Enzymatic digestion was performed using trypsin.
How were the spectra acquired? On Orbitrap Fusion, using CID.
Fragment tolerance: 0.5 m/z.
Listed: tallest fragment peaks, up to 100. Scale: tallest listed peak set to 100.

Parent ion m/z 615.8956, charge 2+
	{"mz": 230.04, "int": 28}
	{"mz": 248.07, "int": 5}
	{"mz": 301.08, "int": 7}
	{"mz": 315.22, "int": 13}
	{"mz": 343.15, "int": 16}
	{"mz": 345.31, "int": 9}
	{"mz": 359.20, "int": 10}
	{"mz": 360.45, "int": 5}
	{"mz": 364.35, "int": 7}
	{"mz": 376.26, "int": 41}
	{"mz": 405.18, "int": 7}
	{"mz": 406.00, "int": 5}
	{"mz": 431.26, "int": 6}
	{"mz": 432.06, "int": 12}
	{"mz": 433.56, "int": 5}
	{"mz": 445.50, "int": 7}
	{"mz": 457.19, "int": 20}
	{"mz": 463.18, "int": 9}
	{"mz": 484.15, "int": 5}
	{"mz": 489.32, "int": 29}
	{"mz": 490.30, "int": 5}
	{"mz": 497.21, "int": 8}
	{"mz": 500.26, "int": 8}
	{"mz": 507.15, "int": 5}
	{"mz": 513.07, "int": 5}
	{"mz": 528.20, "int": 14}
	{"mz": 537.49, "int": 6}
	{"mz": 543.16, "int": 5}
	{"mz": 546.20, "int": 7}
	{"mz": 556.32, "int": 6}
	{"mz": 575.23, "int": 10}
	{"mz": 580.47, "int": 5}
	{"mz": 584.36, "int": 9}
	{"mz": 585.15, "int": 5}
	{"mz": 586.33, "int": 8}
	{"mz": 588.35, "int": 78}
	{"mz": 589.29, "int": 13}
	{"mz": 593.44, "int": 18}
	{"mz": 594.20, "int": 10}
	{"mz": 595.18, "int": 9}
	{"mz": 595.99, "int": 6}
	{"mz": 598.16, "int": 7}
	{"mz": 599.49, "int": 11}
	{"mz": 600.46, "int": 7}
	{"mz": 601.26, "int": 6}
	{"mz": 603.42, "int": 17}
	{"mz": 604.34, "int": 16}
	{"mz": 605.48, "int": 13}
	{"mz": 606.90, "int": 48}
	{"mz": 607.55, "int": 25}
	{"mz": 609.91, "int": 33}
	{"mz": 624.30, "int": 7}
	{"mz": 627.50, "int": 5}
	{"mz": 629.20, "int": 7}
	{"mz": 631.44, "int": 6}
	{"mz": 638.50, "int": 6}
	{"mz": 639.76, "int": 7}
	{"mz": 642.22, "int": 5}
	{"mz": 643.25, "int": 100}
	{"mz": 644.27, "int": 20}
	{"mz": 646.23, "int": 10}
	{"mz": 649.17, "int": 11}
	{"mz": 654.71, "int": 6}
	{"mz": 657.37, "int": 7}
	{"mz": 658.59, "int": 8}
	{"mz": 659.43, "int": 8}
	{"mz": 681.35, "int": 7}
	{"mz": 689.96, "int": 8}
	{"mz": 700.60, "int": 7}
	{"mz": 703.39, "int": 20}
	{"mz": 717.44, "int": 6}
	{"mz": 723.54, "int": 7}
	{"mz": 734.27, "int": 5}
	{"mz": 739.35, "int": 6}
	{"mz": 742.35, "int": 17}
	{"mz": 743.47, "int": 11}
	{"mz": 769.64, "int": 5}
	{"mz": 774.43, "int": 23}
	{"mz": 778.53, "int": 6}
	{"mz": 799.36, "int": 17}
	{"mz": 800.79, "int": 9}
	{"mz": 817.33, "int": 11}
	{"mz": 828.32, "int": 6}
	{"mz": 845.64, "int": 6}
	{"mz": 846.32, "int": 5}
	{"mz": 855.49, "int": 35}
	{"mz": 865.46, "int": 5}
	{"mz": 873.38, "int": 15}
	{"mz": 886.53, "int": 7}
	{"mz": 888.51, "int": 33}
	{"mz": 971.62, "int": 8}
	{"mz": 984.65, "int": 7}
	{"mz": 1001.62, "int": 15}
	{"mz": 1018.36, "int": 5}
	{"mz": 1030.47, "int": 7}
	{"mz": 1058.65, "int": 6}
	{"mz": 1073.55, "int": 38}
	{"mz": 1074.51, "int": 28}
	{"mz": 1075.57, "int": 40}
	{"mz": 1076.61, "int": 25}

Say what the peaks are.
a1 315.22
b1 343.15
y1-NH3 359.20
y1 376.26
b2 457.19
y2 489.32
y2 13C 490.30
a3 500.26
b3 528.20
y3 588.35
y3 13C 589.29
p-H2O 2+ 606.90
b4 643.25
b4 13C 644.27
y4 703.39
b5 742.35
y5 774.43
b6 855.49
y6 888.51

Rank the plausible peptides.
(+229.16)-LNADVLK(+229.16)
Match confidence: confident

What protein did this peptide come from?
GTPase-activating protein and VPS9 domain-containing protein 1 (GAPVD1, Q14C86), residues 30 to 36.

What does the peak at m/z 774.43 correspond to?
The signal at m/z 774.43 is annotated y5: the last 5 residues (ADVLK), charge 1+.

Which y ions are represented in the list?
y1, y2, y3, y4, y5 and y6.

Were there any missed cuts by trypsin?
It has none.